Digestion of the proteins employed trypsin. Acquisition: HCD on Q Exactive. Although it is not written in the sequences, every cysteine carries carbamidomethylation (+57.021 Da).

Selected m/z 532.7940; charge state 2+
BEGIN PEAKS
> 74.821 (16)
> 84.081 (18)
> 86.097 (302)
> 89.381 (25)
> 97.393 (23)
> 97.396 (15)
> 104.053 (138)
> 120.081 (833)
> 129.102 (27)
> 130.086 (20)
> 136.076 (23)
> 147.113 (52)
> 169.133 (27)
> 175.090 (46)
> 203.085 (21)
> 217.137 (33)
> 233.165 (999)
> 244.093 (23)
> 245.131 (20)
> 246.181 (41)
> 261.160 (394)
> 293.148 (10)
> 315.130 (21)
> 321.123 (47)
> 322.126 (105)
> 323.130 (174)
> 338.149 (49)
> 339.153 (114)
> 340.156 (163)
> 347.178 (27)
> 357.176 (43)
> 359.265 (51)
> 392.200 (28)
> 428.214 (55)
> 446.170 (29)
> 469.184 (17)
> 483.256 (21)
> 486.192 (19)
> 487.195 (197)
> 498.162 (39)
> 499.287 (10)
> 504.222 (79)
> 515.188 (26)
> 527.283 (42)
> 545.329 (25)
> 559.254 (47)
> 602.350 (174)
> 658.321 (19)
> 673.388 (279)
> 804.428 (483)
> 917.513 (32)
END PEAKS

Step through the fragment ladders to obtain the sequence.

A precursor at m/z 532.7940 with charge 2+ means a neutral mass of 1063.573 Da.

y series, C-terminal residue first, counted from water plus a proton (19.018):
y1 147.113: +128.095 = K
y2 246.181: +99.068 = V
y3 359.265: +113.084 = L/I
y? 545.329: +186.064 = perhaps W, or A + D, or E + G (order unknown)
y? 602.350: +57.021 = G
y? 673.388: +71.038 = A
y? 804.428: +131.040 = M
y? 917.513: +113.085 = L/I
The gap from the last y ion to the whole peptide (MH+) is 147.07, which corresponds to F

In the b series, reading runs from the N-terminus and begins at a proton (1.007):
b2 261.160: +260.153 = perhaps F + L/I (order unknown)
b3 392.200: +131.040 = M

Together the steps give FLMAG<186.064>LVK, with each open stretch written as its mass. Any L could be I.

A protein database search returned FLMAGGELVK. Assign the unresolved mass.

Gap 186.064 -> GE (186.064)
Calculated mass 1063.574 Da; observed 1063.573 Da.

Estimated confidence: confident, 99%
Fragment annotation: 84.081 [imm(K-NH3)], 86.097 [imm(L/I)], 104.053 [imm(M)], 120.081 [imm(F)], 129.102 [y(1)-H2O+], 130.086 [y(1)-NH3+], 147.113 [y(1)+], 175.090 [int MA-CO], 203.085 [int MA], 217.137 [int LM-CO], 233.165 [a(2)+], 244.093 [int GGE], 245.131 [int LM], 246.181 [y(2)+], 261.160 [b(2)+], 315.130 [int AGGE], 357.176 [int GGEL], 359.265 [y(3)+], 392.200 [b(3)+], 545.329 [y(5)+], 602.350 [y(6)+], 673.388 [y(7)+], 804.428 [y(8)+], 917.513 [y(9)+]